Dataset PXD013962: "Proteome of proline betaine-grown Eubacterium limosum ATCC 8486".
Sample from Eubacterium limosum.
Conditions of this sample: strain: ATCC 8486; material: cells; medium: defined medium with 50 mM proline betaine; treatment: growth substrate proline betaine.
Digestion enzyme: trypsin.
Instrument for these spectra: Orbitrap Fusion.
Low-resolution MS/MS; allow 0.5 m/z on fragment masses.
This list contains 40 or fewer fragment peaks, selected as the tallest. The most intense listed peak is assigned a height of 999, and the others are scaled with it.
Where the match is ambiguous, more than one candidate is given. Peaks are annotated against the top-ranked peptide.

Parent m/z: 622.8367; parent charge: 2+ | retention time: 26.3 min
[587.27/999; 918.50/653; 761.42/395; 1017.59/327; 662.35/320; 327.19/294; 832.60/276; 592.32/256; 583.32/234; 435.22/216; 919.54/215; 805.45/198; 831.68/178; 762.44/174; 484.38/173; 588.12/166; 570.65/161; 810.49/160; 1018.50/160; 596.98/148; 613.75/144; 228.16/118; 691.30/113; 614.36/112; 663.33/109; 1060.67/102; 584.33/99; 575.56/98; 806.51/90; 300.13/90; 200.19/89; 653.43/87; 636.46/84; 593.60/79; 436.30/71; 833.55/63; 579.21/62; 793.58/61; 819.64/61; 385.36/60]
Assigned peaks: 435.22 (y3), 662.35 (y5), 761.42 (y6), 832.60 (y7), 1060.67 (y9), 300.13 (b3), 484.38 (b5), 583.32 (b6), 810.49 (b8), 793.58 (b8-NH3), 385.36 (a4), 613.75 (p-H2O²⁺), 436.30 (y3+i), 584.33 (b6+i), 663.33 (y5+i), 762.44 (y6+i), 833.55 (y7+i)
Proposed peptide: IADLAVNIC[Carbamidomethyl]QK
Confidence in the match: 0.99
Modifications: carbamidomethylation on C9 | Molecular formula: C53H93N15O17S | Share of listed intensity explained: 37% | Backbone bonds with an ion: 6 of 10 | Neutral mass: 1243.659 Da | Order not fixed by the main ion series: I1-A2, N7-I8, C9-K11